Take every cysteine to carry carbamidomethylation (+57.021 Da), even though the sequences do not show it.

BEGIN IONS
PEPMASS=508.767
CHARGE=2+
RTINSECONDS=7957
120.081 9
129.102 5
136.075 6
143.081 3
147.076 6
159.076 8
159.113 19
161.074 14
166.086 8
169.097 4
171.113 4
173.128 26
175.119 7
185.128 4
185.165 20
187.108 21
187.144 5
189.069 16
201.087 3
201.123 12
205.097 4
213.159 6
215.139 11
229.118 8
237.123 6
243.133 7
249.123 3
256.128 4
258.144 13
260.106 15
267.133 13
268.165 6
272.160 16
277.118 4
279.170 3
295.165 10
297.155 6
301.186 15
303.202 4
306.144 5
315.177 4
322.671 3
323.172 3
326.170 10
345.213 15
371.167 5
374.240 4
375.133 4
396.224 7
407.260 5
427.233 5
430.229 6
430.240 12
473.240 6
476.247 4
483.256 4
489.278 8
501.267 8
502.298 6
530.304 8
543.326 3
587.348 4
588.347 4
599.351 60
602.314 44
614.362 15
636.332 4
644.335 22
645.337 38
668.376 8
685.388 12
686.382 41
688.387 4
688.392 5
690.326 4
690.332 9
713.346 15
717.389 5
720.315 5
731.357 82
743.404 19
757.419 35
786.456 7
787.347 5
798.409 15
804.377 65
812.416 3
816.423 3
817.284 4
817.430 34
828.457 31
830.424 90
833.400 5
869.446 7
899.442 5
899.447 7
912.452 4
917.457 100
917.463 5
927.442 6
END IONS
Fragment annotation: 303.202 y3, 374.240 y4, 502.298 y6, 599.351 y7, 686.382 y8, 757.419 y9, 828.457 y10, 189.069 b2, 260.106 b3, 129.102 y1-H2O, 187.108 y2-NH3, 668.376 y8-H2O, 161.074 a2
Suggested sequence: GMAASPGAAVGK - probable, 90%
Elemental formula: C42H73N13O14S
Precursor neutral mass: 1015.519 Da
Order not fixed by the main ion series: G1-M2, G7-A8, V10-K12

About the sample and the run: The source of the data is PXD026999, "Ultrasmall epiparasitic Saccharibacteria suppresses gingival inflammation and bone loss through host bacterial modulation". The biological material was derived from Schaalia odontolytica. Sample conditions: material: cell wall; medium: brain heart infusion (BHI) broth; time: 24 h growth; extract: mutanolysin-released cell wall proteins. The digesting enzyme was trypsin. Instrument = Orbitrap Fusion.